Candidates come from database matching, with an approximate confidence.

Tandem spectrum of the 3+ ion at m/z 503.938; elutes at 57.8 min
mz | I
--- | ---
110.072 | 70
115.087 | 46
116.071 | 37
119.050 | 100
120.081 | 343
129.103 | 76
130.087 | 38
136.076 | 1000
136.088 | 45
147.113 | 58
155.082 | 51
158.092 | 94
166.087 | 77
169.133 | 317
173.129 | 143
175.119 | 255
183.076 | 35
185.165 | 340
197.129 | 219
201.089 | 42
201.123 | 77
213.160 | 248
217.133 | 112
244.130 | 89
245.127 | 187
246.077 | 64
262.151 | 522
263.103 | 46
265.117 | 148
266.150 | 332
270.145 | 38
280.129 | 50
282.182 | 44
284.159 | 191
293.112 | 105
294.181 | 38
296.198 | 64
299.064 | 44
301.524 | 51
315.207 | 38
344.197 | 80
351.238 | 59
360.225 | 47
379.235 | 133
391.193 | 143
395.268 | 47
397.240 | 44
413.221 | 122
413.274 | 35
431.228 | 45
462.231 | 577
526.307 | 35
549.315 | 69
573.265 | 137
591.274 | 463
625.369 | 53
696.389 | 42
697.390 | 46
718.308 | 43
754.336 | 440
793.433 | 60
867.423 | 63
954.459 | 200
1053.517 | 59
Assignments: y1+ at 175.119, y2+ at 262.151, y3+ at 391.193, y4+ at 462.231, y5+ at 591.274, y6+ at 754.336, y7+ at 867.423, y8+ at 954.459, y9+ at 1053.517, b2+ at 213.160, b3+ at 360.225, y1-NH3+ at 158.092, y2-NH3+ at 245.127, y5-H2O+ at 573.265, b6-H2O+ at 625.369, a2+ at 185.165, PV-CO internal at 169.133, SI-CO internal at 173.129, EA-H2O internal at 183.076, PV internal at 197.129, EA internal at 201.089, SI internal at 201.123, YE-CO internal at 265.117, PVS-H2O internal at 266.150, PVS internal at 284.159, YE internal at 293.112, VFP internal at 344.197, FPVS internal at 431.228, F immonium at 120.081, Y immonium at 136.076
Top hit: IVFPVSIYEAESR (very high, 99%)
PTMs: none
Monoisotopic mass: 1508.7875 Da
Share of listed intensity explained: 77%
Bond coverage: 11 of 12
Source protein: TerD family protein (OGH68_10700, A0ABY6I829)
Organism: Streptomyces peucetius
Order not fixed by the main ion series: I1-V2

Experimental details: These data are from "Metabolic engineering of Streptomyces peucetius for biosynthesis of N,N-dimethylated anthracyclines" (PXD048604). Source organism: Streptomyces peucetius subsp. caesius. Digestion was done with trypsin. Fragmentation was carried out by HCD, with Q Exactive HF as the instrument.